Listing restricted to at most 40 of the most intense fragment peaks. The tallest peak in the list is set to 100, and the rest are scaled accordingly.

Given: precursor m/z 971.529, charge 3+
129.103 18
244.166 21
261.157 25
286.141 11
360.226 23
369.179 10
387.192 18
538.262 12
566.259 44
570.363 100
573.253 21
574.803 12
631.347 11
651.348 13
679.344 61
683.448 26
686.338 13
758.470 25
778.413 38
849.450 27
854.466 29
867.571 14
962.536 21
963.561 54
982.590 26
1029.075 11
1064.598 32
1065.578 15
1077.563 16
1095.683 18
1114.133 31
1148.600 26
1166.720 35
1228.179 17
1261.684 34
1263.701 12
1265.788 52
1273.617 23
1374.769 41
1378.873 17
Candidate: ADVTADIVAELNKTQITFKPIEAEAPK
Estimated confidence: highly likely
Molecular formula: C130H214N32O43; Calculated monoisotopic mass: 2911.5543 Da; Explained intensity: 23%; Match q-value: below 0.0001; Protein: Lipoprotein, putative (DVU_1537, Q72BU7); Position in protein: 136-162; Taxon: Nitratidesulfovibrio vulgaris; Precursor neutral mass: 2911.565 Da; Residues whose order the peaks leave open: A1-V3, E10-K19, P20-A25, P26-K27
Interpreted peaks: {"y19++": 1064.598, "y20++": 1114.133, "y8": 854.466, "y2": 244.166, "b6": 573.253, "y1-H2O": 129.103, "b4": 387.192, "y22++": 1228.179, "b7": 686.338, "y23++": 1263.701, "b3": 286.141, "y18++": 1029.075, "b4-H2O": 369.179}

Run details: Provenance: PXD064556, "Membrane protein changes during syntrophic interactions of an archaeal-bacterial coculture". Species listed for the study: Nitratidesulfovibrio vulgaris str. Hildenborough and Methanococcus maripaludis S2. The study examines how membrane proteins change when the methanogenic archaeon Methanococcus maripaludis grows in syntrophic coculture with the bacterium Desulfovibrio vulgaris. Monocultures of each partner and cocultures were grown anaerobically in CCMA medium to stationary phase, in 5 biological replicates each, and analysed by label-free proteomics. Cleavage enzyme: trypsin. Run on Orbitrap Exploris 480, fragmented with HCD.